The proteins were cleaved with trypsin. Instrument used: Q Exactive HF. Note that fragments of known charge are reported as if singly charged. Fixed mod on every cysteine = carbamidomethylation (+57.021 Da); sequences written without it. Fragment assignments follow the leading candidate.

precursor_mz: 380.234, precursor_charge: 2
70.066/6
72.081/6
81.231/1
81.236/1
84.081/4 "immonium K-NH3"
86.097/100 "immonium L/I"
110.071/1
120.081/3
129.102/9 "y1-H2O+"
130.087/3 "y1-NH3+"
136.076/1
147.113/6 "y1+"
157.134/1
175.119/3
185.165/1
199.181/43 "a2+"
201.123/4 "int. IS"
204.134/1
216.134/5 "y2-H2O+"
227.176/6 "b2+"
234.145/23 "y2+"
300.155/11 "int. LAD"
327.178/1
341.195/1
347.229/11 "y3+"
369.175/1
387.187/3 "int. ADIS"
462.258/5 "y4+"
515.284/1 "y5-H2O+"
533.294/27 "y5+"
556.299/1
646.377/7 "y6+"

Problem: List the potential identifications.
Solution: LLADISK 99%

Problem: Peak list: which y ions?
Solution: y1, y2, y3, y4, y5 and y6.

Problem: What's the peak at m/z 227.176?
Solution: For m/z 227.176, the assignment is b2+: the first 2 residues (LL), charge 1+.